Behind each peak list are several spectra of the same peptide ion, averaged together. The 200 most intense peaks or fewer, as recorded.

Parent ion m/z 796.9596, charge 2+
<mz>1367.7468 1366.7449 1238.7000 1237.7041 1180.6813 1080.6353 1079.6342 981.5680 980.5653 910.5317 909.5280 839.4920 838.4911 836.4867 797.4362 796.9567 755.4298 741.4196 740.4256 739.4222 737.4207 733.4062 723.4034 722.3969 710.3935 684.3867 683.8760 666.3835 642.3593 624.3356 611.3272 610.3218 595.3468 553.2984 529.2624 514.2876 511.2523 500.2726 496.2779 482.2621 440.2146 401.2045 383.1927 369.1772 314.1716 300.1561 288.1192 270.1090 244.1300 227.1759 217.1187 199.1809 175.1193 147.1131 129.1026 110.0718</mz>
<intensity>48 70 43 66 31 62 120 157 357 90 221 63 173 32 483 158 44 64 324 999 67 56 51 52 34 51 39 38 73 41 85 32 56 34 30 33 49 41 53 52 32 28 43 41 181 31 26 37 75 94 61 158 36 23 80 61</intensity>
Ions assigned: y_1 147.1131, y_7 739.4222, y_8 838.4911, y_9 909.5280, y_10 980.5653, y_11 1079.6342, y_12 1180.6813, y_13 1237.7041, y_14 1366.7449, y_14^2 683.8760, b_2 227.1759, b_5 514.2876, b_8 755.4298, y_1-H2O 129.1026, y_7-NH3 722.3969, b_5-H2O 496.2779, b_6-H2O 595.3468, b_7-H2O 666.3835, b_8-H2O 737.4207, b_9-H2O 836.4867, a_2 199.1809, precursor^2 796.9567, internal EGT-H2O 270.1090, internal EGT 288.1192, internal IEG 300.1561, internal IEGT 401.2045, y_14^2 isotope 684.3867, y_7 isotope 740.4256, y_7 2nd isotope 741.4196, y_8 isotope 839.4920, y_9 isotope 910.5317, y_10 isotope 981.5680, y_11 isotope 1080.6353, y_13 isotope 1238.7000, y_14 isotope 1367.7468
Rank 1: LIEGTVAAVPPQGGRK
Confidence in the match: secure, 99%
PTMs: none
Calculated monoisotopic mass: 1591.9046 Da
Intensity explained: 71%
From protein: ATP-dependent Clp protease ATP-binding subunit ClpX (clpX, P0A6H1)
Order not shown by the fragments: P10-R15

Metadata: Derived from Escherichia coli. Fragment ions were generated by HCD.